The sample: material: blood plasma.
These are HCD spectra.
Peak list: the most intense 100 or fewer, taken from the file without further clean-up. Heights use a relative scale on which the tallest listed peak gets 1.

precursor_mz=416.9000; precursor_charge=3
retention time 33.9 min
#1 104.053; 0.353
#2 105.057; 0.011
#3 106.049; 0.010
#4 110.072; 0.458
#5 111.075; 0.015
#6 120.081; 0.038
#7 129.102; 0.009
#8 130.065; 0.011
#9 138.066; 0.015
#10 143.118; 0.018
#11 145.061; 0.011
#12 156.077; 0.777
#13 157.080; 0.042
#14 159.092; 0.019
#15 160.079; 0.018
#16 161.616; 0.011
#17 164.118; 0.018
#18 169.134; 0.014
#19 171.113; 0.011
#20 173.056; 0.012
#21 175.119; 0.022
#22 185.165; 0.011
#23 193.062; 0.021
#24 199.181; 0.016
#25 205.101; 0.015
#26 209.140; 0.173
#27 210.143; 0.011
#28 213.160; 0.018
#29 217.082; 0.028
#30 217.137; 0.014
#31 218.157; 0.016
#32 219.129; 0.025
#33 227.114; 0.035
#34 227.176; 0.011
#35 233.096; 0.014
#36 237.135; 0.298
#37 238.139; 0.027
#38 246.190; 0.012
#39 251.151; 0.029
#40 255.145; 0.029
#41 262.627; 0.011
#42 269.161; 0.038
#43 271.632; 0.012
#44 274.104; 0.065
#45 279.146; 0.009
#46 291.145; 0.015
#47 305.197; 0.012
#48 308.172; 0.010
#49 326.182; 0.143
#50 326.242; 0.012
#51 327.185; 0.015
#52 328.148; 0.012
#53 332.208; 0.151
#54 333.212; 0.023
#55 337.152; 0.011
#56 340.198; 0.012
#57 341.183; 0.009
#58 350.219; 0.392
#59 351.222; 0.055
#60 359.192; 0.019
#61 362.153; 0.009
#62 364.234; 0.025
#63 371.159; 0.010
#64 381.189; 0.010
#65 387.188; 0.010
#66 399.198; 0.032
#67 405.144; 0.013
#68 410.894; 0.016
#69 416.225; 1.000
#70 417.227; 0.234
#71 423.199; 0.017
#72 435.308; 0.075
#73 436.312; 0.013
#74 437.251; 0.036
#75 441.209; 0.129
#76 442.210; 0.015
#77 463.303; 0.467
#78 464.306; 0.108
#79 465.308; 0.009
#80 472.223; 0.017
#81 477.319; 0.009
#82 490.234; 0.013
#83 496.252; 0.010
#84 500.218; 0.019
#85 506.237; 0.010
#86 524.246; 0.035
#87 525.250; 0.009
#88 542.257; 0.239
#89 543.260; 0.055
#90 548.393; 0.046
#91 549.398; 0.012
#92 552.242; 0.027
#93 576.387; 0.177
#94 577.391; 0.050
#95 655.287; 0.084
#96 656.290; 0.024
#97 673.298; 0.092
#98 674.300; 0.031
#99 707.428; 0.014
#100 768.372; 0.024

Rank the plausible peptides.
HVIILMTDGLH (prob. 90%)

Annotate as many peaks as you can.
y1 156.077; b4 463.303; immonium H 110.072; b3 350.219; immonium M 104.053; b2 237.135; y5 542.257; b5 576.387; a2 209.140; b3-H2O 332.208; y3 326.182; y4 441.209; b4 13C 464.306; y6 673.298; y6-H2O 655.287; a4 435.308; internal-TDG 274.104; y5 13C 543.260; b3 13C 351.222; b5 13C 577.391; a5 548.393; y1 13C 157.080; y2 269.161; y5-H2O 524.246; y6 13C 674.300; y2-H2O 251.151; internal-TD 217.082; b2 13C 238.139; y6-H2O 13C 656.290; y7-H2O 768.372; b3-H2O 13C 333.212; internal-VI 213.160; internal-GL-CO 143.118; y4-H2O 423.199; parent-H2O(3+) 410.894; internal-II-CO 199.181; immonium H 13C 111.075; y1-H2O 138.066; y4 13C 442.210; internal-MT-CO 205.101; y3 13C 327.185; internal-MT 233.096; b6 707.428; a4 13C 436.312; internal-MTDG 405.144; internal-DG 173.056; y6-H2O(2+) 328.148; a5 13C 549.398; y5(2+) 271.632; internal-VII 326.242; internal-DG-CO 145.061; internal-II 227.176; y5-H2O(2+) 262.627; immonium M 13C 105.057; internal-VI-CO 185.165; internal-GL 171.113; y6(2+) 337.152; a2 13C 210.143; y3-H2O 308.172; internal-TDGL 387.188; b4 13C2 465.308; y5-H2O 13C 525.250

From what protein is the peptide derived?
Complement factor B (CFB, P00751), residues 382 to 392.